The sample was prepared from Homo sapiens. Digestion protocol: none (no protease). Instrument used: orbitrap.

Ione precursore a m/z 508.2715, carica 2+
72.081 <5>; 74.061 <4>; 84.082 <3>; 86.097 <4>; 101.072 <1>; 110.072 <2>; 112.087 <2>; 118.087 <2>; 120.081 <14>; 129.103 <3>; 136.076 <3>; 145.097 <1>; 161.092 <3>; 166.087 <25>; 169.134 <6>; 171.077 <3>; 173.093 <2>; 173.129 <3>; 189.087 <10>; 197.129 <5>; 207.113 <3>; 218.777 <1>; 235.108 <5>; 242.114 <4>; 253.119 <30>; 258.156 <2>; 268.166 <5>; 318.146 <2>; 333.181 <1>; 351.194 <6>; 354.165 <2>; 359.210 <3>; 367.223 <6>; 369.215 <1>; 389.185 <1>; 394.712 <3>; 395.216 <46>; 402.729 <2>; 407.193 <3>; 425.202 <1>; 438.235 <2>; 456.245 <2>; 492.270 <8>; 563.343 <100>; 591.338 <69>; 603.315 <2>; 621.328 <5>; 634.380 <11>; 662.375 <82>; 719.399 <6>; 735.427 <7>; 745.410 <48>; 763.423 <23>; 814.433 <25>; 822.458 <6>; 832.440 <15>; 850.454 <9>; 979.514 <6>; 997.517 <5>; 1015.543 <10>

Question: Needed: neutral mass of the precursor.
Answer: 1014.528 Da [(m/z − 1.00728) × 2].

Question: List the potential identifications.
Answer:
- RTHPVATSF: 99%

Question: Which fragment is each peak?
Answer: imm. V (72.081), imm. T (74.061), imm. H (110.072), imm. R-NH3 (112.087), imm. F (120.081), int. AT-CO (145.097), int. TS-CO (161.092), y1 (166.087), int. PV-CO (169.134), int. TS-H2O (171.077), int. AT (173.093), int. TS (189.087), int. PV (197.129), y2-H2O (235.108), y2 (253.119), b2 (258.156), int. PVA (268.166), y3 (354.165), a3 (367.223), int. PVAT (369.215), b3 (395.216), y4-H2O (407.193), y4 (425.202), int. PVATS (456.245), b4 (492.270), a5 (563.343), b5 (591.338), y6-H2O (603.315), y6 (621.328), a6 (634.380), b6 (662.375), a7 (735.427), b7-H2O (745.410), b7 (763.423), a8 (822.458), b8-H2O (832.440), b8 (850.454)

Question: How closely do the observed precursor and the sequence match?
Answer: The calculated m/z equals 508.2696; accordingly, the error equals +3.7 ppm.

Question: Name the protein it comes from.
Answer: Exosome complex component RRP43 (EXOSC8, Q96B26), residues 190 to 198.

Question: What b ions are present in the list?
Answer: b2, b3, b4, b5, b6, b7 and b8.